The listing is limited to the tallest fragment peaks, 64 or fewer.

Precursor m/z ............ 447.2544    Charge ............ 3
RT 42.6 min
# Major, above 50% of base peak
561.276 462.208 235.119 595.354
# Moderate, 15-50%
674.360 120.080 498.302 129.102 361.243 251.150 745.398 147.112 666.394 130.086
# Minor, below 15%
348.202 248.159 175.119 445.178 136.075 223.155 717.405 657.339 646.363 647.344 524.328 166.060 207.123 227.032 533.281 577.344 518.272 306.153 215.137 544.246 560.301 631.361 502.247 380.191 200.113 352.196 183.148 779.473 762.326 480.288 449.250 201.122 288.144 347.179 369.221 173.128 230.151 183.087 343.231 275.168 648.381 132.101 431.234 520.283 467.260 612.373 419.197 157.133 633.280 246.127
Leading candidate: (carb)-RFDVLAPHLTK 90%
Mods: carbamylation on the N-terminus; Monoisotopic mass: 1338.7408 Da; Precursor mass error: +0.4 ppm; Explained intensity: 84%; Bond coverage: 10 of 10; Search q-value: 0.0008; Organism: Homo sapiens; Measured neutral mass: 1338.741 Da; Order not fixed by the main ion series: none
Fragment ions:
- 147.112: y1
- 248.159: y2
- 361.243: y3
- 498.302: y4
- 595.354: y5
- 666.394: y6
- 779.473: y7
- 200.113: b1
- 347.179: b2
- 462.208: b3
- 561.276: b4
- 674.360: b5
- 745.398: b6
- 129.102: y1-H2O
- 130.086: y1-NH3
- 230.151: y2-H2O
- 343.231: y3-H2O
- 480.288: y4-H2O
- 577.344: y5-H2O
- 648.381: y6-H2O
- 445.178: b3-NH3
- 544.246: b4-NH3
- 657.339: b5-NH3
- 533.281: a4
- 646.363: a5
- 717.405: a6
- 207.123: internal PH-CO
- 215.137: internal LT
- 223.155: internal HL-CO
- 235.119: internal PH
- 251.150: internal HL
- 306.153: internal APH
- 348.202: internal PHL
- 352.196: internal HLT
- 449.250: internal PHLT
- 120.080: immonium F

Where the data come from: Taxon: Homo sapiens. The sample: strain: HepG2-NTCP-K7; material: cell extract; time: 5 min; extract: streptavidin bead pull-down, urea elution. Peptides were produced with trypsin as the protease. Instrument and fragmentation method: Orbitrap Exploris 480, HCD.